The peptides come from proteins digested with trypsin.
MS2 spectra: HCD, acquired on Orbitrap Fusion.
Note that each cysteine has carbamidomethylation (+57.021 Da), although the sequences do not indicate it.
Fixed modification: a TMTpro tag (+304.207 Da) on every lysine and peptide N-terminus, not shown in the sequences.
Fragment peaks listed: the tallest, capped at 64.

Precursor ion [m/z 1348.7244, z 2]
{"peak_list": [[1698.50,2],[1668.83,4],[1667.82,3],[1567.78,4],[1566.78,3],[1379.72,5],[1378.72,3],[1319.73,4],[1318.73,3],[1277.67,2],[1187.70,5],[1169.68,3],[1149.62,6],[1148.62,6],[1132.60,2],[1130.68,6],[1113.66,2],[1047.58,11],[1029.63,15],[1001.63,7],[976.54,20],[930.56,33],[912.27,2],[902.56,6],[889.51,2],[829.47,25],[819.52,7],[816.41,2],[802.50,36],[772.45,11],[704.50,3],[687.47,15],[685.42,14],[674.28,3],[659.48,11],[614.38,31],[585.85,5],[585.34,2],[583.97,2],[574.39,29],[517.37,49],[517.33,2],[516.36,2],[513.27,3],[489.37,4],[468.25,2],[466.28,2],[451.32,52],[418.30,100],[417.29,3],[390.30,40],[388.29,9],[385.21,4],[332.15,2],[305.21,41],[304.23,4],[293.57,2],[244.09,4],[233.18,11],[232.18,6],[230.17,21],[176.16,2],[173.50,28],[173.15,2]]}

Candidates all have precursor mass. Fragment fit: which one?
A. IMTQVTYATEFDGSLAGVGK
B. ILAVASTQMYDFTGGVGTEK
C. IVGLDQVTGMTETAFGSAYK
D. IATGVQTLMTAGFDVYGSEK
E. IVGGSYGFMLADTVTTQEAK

C

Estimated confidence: confident
Assignments: 451.32 = y1; 614.38 = y2; 685.42 = y3; 772.45 = y4; 829.47 = y5; 976.54 = y6; 1047.58 = y7; 1148.62 = y8; 1277.67 = y9; 1378.72 = y10; 1566.78 = y12; 1667.82 = y13; 418.30 = b1; 517.37 = b2; 574.39 = b3; 687.47 = b4; 802.50 = b5; 930.56 = b6; 1029.63 = b7; 1130.68 = b8; 1187.70 = b9; 1318.73 = b10; 1169.68 = b9-H2O; 390.30 = a1; 489.37 = a2; 659.48 = a4; 902.56 = a6; 1001.63 = a7; 244.09 = internal DQ; 332.15 = internal TET; 385.21 = internal VGLD; 305.21 = cleaved tag; 1149.62 = y8 13C; 1319.73 = b10 13C; 1567.78 = y12 13C; 1668.83 = y13 13C